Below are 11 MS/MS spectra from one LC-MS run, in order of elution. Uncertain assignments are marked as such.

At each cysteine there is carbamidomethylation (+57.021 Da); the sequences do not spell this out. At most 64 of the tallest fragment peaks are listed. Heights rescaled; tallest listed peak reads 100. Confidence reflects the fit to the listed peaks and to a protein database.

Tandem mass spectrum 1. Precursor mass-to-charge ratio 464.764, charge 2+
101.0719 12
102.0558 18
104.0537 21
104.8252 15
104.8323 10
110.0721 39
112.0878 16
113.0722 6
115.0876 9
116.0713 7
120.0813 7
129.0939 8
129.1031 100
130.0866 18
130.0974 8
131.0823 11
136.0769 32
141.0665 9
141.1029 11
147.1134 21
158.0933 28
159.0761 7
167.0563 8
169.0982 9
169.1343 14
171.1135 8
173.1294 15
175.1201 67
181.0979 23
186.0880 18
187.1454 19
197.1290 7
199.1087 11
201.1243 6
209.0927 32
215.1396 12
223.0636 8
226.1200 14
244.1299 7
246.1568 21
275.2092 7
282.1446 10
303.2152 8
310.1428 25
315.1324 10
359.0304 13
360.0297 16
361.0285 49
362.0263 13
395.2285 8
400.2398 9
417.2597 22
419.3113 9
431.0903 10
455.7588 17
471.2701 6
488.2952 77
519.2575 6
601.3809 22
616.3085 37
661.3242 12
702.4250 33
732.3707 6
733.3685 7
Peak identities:
- y1, 175.12
- y2, 303.22
- y3, 417.26
- y4, 488.30
- y5, 601.38
- y6, 702.43
- y7(2+), 400.24
- y1-17, 158.09
- y4-17, 471.27
- b2-18, 209.09
- b3-18, 310.14
- a1, 102.06
- a2, 199.11
- prec-18(2+), 455.76
- imm(R-17), 112.09
Candidate peptides:
- EPTLANKR 99%
Mods: none
Chemical formula: C39H69N13O13
Theoretical neutral mass: 927.5138 Da
Measured neutral mass: 927.513 Da

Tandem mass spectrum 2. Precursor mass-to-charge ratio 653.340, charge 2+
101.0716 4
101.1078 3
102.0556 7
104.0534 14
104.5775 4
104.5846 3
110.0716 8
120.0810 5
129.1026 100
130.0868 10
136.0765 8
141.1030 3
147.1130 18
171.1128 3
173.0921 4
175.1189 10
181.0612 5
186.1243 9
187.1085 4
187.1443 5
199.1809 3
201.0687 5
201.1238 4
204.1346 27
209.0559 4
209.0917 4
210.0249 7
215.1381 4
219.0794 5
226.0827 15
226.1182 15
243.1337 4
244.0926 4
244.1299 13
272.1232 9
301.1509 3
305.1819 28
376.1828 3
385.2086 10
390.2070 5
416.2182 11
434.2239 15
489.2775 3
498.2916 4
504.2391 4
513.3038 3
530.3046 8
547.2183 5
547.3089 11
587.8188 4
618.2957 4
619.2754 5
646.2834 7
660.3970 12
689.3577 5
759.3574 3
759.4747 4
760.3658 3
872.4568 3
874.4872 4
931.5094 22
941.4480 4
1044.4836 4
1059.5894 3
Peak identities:
- y1, 147.11
- y2, 204.13
- y3, 305.18
- y4, 434.22
- y5, 547.31
- y6, 660.40
- y8, 874.49
- y9, 931.51
- y10(2+), 530.30
- y11(2+), 587.82
- b5, 547.22
- b6, 646.28
- b8, 872.46
- y1-18, 129.10
- y1-17, 130.09
- y2-18, 186.12
- y2-17, 187.11
- y4-18, 416.22
- a2, 219.08
- a6, 618.30
- int(GDV), 272.12
- int(DKG), 301.15
- int(GDVI), 385.21
- imm(K), 101.11
- imm(E), 102.06
- imm(M), 104.05
Candidate peptides:
- MDKGDVIIETGK 99%
Mods: none
Chemical formula: C55H96N14O20S
Theoretical neutral mass: 1304.6646 Da
Measured neutral mass: 1304.665 Da

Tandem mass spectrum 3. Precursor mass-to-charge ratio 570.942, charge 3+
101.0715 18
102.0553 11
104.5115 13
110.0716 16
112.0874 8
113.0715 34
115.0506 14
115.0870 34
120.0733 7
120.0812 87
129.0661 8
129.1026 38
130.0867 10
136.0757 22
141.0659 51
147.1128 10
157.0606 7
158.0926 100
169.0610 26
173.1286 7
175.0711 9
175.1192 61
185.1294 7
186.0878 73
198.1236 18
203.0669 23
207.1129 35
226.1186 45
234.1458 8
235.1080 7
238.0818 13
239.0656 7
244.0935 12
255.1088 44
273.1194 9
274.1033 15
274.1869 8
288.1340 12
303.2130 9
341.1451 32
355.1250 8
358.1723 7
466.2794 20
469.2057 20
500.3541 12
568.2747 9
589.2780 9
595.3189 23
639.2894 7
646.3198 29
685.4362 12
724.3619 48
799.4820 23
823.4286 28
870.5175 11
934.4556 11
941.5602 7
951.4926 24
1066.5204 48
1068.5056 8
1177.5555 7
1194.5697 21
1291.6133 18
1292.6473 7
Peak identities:
- y1, 175.12
- y2, 303.21
- y3, 466.28
- y4, 595.32
- y5, 724.36
- y6, 823.43
- y7, 951.49
- y8, 1066.52
- y9, 1194.57
- y10, 1291.61
- y10(2+), 646.32
- b2, 186.09
- b3, 273.12
- y7-17, 934.46
- y9-17, 1177.56
- y9-17(2+), 589.28
- b2-17, 169.06
- b3-18, 255.11
- a2, 158.09
- int(PQ-28), 198.12
- int(SF-28), 207.11
- int(PQ), 226.12
- int(SF), 235.11
- int(QD), 244.09
- int(PQD), 341.15
- int(PQDQ), 469.21
- int(PQDQV), 568.27
- imm(Q), 101.07
- imm(E), 102.06
- imm(R-17), 112.09
- imm(F), 120.08
- imm(Y), 136.08
Candidate peptides:
- NASFPQDQVEEYKR 99%
Mods: none
Chemical formula: C74H111N21O26
Theoretical neutral mass: 1709.8009 Da
Measured neutral mass: 1709.804 Da

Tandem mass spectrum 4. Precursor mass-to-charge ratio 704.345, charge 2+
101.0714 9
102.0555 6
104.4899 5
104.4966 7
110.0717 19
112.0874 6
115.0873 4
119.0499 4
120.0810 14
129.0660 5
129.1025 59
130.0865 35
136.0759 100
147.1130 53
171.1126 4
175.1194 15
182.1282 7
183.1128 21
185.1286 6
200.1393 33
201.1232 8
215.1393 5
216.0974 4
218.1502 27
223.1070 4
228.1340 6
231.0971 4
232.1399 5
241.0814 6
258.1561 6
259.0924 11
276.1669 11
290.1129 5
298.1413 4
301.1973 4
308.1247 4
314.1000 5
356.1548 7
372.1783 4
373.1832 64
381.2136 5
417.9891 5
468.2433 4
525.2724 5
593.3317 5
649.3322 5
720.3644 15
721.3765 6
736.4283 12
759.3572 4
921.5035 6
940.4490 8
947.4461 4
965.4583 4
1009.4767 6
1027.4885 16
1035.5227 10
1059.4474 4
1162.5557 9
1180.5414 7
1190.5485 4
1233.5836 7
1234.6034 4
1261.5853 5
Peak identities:
- y1, 147.11
- y5, 593.33
- y6, 721.38
- y8, 965.46
- y10, 1180.54
- b2, 228.13
- b11, 1261.59
- y1-18, 129.10
- y1-17, 130.09
- y8-18, 947.45
- y10-18, 1162.56
- b3-17, 298.14
- b9-18, 1059.45
- a1, 101.07
- a2, 200.14
- a11, 1233.58
- imm(E), 102.06
- imm(F), 120.08
Candidate peptides:
- QVSQDEQFDAIK 70%
- QVSQDEQFDIAK 20%
The peaks leave doubt about the order of one residue pair.
Measured neutral mass: 1406.675 Da

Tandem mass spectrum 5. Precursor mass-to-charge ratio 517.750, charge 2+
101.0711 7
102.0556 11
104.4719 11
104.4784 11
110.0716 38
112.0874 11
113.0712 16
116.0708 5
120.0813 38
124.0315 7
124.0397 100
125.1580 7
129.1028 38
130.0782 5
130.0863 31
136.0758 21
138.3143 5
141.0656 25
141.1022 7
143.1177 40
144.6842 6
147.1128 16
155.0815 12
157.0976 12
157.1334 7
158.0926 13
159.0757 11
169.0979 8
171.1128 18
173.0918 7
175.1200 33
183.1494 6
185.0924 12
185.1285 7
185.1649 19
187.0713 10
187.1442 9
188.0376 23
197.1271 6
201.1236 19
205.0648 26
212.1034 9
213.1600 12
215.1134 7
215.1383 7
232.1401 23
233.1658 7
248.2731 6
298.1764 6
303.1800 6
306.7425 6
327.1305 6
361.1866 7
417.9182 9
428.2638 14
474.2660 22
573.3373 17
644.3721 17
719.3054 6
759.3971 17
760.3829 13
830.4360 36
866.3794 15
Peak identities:
- y1, 175.12
- y2, 232.14
- y3, 361.19
- y4, 474.27
- y5, 573.34
- y6, 644.37
- y7, 759.40
- y8, 830.44
- b2, 205.06
- y1-17, 158.09
- y2-17, 215.11
- b2-64, 141.07
- b3-64, 212.10
- b4-64, 327.13
- imm(E), 102.06
- imm(R-17), 112.09
Candidate peptides:
- GM(ox)ADAVLEGR 99%
Mods: oxidation on M2
Chemical formula: C41H71N13O16S
Theoretical neutral mass: 1033.4862 Da
Measured neutral mass: 1033.485 Da

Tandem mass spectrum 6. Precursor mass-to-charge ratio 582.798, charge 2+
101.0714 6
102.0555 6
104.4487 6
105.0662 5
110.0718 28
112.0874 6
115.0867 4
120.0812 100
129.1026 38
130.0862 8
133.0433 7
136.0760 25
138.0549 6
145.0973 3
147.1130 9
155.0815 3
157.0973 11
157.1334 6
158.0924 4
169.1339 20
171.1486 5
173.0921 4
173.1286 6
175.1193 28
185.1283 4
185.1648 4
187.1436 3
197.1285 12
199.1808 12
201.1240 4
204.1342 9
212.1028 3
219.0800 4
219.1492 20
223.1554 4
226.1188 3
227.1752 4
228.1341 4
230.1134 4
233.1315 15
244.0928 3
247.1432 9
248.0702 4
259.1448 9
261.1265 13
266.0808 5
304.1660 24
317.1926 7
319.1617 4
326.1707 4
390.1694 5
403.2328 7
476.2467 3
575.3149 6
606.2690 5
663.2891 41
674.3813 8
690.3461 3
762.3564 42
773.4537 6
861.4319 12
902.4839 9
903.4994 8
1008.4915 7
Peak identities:
- y1, 175.12
- y3, 317.19
- y5, 606.27
- y6, 663.29
- y7, 762.36
- y8, 861.43
- y9, 1008.49
- b2, 157.10
- b3, 304.17
- b4, 403.23
- y1-17, 158.09
- a2, 129.10
- int(VF-28), 219.15
- int(VF), 247.14
- imm(E), 102.06
- imm(R-17), 112.09
- imm(F), 120.08
- imm(C(cam)), 133.04
Candidate peptides:
- GVFVVGCEAAR 99%
Mods: only the fixed ones
Chemical formula: C50H81N15O15S
Theoretical neutral mass: 1163.5757 Da
Measured neutral mass: 1163.581 Da

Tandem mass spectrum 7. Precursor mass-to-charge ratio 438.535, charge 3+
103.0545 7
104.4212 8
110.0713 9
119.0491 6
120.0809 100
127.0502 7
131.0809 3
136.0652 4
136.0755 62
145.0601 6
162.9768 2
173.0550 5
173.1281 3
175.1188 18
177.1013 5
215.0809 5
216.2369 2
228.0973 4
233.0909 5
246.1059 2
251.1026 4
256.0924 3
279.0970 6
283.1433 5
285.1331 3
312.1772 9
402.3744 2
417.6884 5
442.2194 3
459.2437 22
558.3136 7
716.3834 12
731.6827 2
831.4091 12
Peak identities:
- y1, 175.12
- y2, 312.18
- y3, 459.24
- y4, 558.31
- y6, 716.38
- y7, 831.41
- b2, 173.06
- y3-17, 442.22
- a2, 145.06
- int(YD-28), 251.10
- int(YD), 279.10
- int(FH), 285.13
- imm(H), 110.07
- imm(F), 120.08
- imm(Y), 136.08
Candidate peptides:
- DGFYDGTVFHR 99%
Mods: none
Chemical formula: C60H80N16O18
Theoretical neutral mass: 1312.5836 Da
Measured neutral mass: 1312.583 Da

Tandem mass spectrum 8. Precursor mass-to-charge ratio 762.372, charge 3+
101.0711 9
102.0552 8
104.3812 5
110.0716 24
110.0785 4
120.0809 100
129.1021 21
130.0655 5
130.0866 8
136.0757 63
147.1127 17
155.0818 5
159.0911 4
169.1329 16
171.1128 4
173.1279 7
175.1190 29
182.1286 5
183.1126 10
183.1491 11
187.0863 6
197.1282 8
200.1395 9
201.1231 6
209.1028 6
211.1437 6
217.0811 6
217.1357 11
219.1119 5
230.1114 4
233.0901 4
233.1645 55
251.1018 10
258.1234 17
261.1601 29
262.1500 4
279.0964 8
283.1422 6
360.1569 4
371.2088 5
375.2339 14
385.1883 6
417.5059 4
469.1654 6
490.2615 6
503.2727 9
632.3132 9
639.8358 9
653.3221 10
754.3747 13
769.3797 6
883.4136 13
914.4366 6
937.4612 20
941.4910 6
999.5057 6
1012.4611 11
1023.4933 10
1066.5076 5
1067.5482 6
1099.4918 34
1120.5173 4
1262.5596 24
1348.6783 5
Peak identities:
- y1, 175.12
- y4, 503.27
- y5, 632.31
- y6, 769.38
- y6(2+), 385.19
- y8, 937.46
- y9, 1066.51
- b2, 258.12
- b3, 371.21
- b9, 1023.49
- b12, 1348.68
- imm(E), 102.06
- imm(H), 110.07
- imm(W), 159.09
Candidate peptides:
- AWLLAHDTDPVEPAHEAAWR 90%
Mods: none
Chemical formula: C104H149N29O30
Theoretical neutral mass: 2284.1025 Da
Measured neutral mass: 2284.094 Da
Likely co-fragmented peptide: LFYSEETYDLSR [z=2] - b2 261.16, y2 262.15, y3 375.23, y4 490.26, y5 653.32, y6 754.37, y7 883.41, y8 1012.46, y9 1099.49, y10 1262.56

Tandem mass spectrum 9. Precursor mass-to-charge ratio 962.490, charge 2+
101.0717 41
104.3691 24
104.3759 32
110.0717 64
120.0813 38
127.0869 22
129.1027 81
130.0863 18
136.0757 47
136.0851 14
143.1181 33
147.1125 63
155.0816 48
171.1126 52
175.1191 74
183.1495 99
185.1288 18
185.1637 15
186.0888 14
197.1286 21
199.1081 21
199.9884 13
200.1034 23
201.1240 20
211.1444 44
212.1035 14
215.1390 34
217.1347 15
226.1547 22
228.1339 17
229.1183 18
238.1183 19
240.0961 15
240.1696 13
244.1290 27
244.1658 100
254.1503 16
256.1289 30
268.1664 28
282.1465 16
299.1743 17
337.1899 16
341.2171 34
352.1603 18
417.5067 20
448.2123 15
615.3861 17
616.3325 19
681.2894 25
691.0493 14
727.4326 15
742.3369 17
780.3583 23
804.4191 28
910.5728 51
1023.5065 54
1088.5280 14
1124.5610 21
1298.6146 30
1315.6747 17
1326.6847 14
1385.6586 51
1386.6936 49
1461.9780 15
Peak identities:
- y1, 147.11
- y2, 244.17
- y6, 616.33
- y9, 1023.51
- y10, 1124.56
- y12, 1298.61
- y13, 1385.66
- b2, 171.11
- y1-18, 129.10
- y1-17, 130.09
- y2-18, 226.15
- b3-18, 254.15
- a2, 143.12
- int(TGP-18), 238.12
- int(TGP), 256.13
- int(GPI), 268.17
- int(PFYSAD), 681.29
- imm(F), 120.08
- imm(Y), 136.08
Candidate peptides:
- VATGPISSSTPFYSADVPK 90%
Mods: none
Chemical formula: C87H134N20O29
Theoretical neutral mass: 1922.9626 Da
Measured neutral mass: 1922.965 Da

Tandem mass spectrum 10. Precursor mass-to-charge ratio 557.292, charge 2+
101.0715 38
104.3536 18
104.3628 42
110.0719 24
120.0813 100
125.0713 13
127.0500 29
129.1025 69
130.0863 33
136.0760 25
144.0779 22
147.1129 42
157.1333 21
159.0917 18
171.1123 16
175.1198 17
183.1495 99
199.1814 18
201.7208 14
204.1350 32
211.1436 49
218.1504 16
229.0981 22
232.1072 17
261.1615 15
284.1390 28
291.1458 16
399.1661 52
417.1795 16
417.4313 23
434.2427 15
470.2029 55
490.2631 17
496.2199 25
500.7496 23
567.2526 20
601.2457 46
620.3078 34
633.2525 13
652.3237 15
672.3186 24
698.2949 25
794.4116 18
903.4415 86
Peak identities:
- y1, 147.11
- y2, 204.14
- y4, 434.24
- y6, 620.31
- y8, 903.44
- y9(2+), 500.75
- b2, 211.14
- y1-18, 129.10
- y1-17, 130.09
- a2, 183.15
- int(PWD), 399.17
- int(DAMV), 417.18
- int(PWDA), 470.20
- int(PPWD), 496.22
- int(PPWDA), 567.25
- int(PWDAM), 601.25
- int(PPWDAM), 698.29
- imm(W), 159.09
Candidate peptides:
- LPPWDAMVGK 99%
Mods: none
Chemical formula: C52H80N12O13S
Theoretical neutral mass: 1112.5689 Da
Measured neutral mass: 1112.569 Da

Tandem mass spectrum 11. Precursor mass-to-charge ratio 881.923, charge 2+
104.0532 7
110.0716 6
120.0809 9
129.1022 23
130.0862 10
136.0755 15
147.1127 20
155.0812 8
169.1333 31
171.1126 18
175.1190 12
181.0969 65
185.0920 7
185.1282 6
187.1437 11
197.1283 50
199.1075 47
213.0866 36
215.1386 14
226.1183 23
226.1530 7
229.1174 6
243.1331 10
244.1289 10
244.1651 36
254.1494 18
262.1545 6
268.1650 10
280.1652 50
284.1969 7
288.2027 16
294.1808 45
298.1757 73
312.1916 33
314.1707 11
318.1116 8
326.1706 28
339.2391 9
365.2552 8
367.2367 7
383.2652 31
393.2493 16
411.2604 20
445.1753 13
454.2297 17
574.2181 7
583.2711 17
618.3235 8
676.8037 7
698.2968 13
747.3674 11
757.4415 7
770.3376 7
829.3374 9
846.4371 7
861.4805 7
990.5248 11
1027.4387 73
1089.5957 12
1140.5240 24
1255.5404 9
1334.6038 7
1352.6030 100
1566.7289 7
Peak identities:
- y1, 147.11
- y4, 454.23
- y5, 583.27
- y6, 698.30
- y7, 829.34
- y9, 1027.44
- y10, 1140.52
- y11, 1255.54
- y12, 1352.60
- y12(2+), 676.80
- y14, 1566.73
- b2, 197.13
- b3, 298.18
- b4, 411.26
- y1-18, 129.10
- y1-17, 130.09
- b3-18, 280.17
- b4-18, 393.25
- a2, 169.13
- a4, 383.27
- int(PT-28), 171.11
- int(PT-18), 181.10
- int(PD-28), 185.09
- int(TL-28), 187.14
- int(PT), 199.11
- int(PD), 213.09
- int(TL), 215.14
- int(DL), 229.12
- int(PTL-18), 294.18
- int(PTL), 312.19
- int(LPD), 326.17
- int(PTMD), 445.18
- int(PTMDE), 574.22
- imm(M), 104.05
- imm(Y), 136.08
Candidate peptides:
- VPTLPDLPTMDESGYK 90%
Mods: none
Chemical formula: C78H123N17O27S
Theoretical neutral mass: 1761.8495 Da
Measured neutral mass: 1761.831 Da

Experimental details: Sample: Bordetella bronchiseptica. Sample conditions: material: cells; medium: Stainer-Scholte medium. Peptides were produced with trypsin as the protease. Instrument used: Q Exactive.